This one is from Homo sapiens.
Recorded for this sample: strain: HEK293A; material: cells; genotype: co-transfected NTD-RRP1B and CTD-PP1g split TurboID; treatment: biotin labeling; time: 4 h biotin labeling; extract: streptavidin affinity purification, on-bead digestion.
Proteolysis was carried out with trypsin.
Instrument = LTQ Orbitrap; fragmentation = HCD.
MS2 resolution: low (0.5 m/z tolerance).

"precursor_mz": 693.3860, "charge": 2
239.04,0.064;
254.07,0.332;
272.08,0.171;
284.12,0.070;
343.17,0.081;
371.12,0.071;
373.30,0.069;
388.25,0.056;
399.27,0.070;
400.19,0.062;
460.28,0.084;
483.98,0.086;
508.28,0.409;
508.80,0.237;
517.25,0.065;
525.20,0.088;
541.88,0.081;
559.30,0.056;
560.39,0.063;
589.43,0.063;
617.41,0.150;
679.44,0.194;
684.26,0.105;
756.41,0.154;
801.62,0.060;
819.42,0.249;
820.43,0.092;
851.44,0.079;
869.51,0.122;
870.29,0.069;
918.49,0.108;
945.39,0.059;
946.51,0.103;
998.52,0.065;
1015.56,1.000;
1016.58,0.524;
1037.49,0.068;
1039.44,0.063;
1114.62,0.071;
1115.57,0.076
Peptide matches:
1. SSPVPVSDTQKLK | high
Chemical formula: C60H104N16O21; Theoretical neutral mass: 1384.7562 Da; Organism: Homo sapiens; Observed mass: 1384.757 Da; Order not shown by the fragments: S1-P3, S7-D8, T9-Q10, K11-K13
Assigned peaks: y3 = 388.25; y5 = 617.41; y7 = 819.42; y8 = 918.49; y9 = 1015.56; y9²⁺ = 508.28; y10 = 1114.62; b3 = 272.08; b4 = 371.12; b3-H2O = 254.07; a4 = 343.17; precursor-H2O²⁺ = 684.26; y7 isotope = 820.43; y9 isotope = 1016.58